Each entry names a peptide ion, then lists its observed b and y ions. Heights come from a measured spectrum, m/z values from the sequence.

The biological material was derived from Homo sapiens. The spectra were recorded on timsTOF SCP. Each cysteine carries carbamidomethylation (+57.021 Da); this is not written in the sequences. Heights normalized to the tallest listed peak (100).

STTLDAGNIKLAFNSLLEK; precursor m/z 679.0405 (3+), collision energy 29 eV
290.135/58 [b3+]
389.239/16 [y3+]
403.219/48 [b4+]
501.267/49 [b10++]
502.324/22 [y4+]
589.356/55 [y5+]
593.327/37 [b12++]
703.398/37 [y6+]
723.919/27 [y13++]
759.438/38 [y14++]
816.951/100 [y15++]
873.431/36 [b9+]
873.493/37 [y16++]
921.504/7 [y8+]
924.017/17 [y17++]
1034.588/44 [y9+]

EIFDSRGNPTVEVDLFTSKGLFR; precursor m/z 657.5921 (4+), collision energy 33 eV
243.134/100 [b2+]
310.698/94 [y5++]
322.187/40 [y2+]
354.214/77 [y6++]
404.737/71 [y7++]
435.271/60 [y3+]
478.272/61 [y8++]
492.293/77 [y4+]
505.229/49 [b4+]
592.327/83 [y10++]
620.388/57 [y5+]
641.861/57 [y11++]
673.323/58 [b12++]
706.383/71 [y12++]
707.420/27 [y6+]
748.362/55 [b6+]
755.917/52 [y13++]
806.441/24 [y14++]
808.468/89 [y7+]
955.536/65 [y8+]
1016.480/41 [b9+]
1068.620/38 [y9+]
1153.587/67 [b21++]
1183.647/48 [y10+]
1282.715/56 [y11+]

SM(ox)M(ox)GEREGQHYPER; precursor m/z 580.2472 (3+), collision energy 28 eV
235.075/47 [b2+]
351.172/61 [y5++]
382.110/29 [b3+]
401.214/31 [y3+]
564.278/52 [y4+]
586.284/31 [y9++]
588.232/63 [b10++]
669.764/69 [b11++]
679.316/100 [y11++]
701.337/46 [y5+]
752.833/35 [y12++]

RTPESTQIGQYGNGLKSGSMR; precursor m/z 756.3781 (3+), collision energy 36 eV
355.209/14 [b3+]
393.191/91 [y3+]
484.251/59 [b4+]
485.751/100 [b9++]
503.759/99 [y10++]
537.245/63 [y5+]
800.390/14 [b7+]
835.445/28 [y8+]
913.474/49 [b8+]
970.495/63 [b9+]